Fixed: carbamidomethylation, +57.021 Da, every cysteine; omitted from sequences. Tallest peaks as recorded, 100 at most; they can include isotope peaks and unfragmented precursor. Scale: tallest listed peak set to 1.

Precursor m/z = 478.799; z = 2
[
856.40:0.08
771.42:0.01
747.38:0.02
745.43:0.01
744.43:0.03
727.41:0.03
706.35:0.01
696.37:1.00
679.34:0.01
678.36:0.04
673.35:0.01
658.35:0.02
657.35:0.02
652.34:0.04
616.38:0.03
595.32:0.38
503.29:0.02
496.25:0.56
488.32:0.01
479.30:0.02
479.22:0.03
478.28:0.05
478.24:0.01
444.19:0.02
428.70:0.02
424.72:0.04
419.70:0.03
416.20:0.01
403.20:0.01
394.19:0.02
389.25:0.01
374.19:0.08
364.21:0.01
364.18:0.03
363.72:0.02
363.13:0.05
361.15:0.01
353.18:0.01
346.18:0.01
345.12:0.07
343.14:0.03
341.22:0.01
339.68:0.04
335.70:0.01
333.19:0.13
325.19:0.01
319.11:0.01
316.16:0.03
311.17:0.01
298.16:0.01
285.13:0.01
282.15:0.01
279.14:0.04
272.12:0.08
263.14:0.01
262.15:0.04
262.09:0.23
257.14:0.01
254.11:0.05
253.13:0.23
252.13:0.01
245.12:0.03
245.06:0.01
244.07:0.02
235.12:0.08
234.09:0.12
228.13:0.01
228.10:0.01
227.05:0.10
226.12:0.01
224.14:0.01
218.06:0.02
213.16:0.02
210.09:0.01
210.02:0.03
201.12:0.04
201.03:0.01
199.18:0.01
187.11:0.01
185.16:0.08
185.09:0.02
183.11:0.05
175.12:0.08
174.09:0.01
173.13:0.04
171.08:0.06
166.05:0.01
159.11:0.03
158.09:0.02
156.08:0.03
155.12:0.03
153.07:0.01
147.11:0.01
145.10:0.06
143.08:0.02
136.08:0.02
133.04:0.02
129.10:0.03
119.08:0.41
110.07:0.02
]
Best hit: LVQLNK(gg)K, probability 0.90
Mods: a diglycine remnant of ubiquitin on K6
Chemical formula: C42H77N13O12
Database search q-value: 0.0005
Organism: Phaffia rhodozyma
Marked peaks: 129.10 (y1-H2O); 147.11 (y1); 185.16 (a2); 213.16 (b2); 341.22 (b3); 364.21 (y5-NH3²⁺); 389.25 (y2); 503.29 (y3); 616.38 (y4); 727.41 (y5-NH3); 744.43 (y5); 745.43 (y5 isotope)
Probably mixed in: TCTVYASR/2 at m/z 479.23, with 175.12 (y1); 262.09 (b2); 262.15 (y2); 333.19 (y3); 363.13 (b3); 496.25 (y4); 595.32 (y5); 696.37 (y6); 856.40 (y7)

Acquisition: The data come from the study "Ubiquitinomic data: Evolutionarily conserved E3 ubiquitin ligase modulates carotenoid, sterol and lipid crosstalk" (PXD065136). The biological material was derived from Phaffia rhodozyma. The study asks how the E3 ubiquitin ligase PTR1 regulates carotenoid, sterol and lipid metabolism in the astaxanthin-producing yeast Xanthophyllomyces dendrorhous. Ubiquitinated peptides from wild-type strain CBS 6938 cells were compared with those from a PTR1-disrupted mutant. The sample: strain: CBS 6938; material: cells; time: 12 h culture; extract: K-ε-GG ubiquitin remnant peptide enrichment. Digestion enzyme: trypsin. Instrument = Q Exactive HF-X; fragmentation = HCD.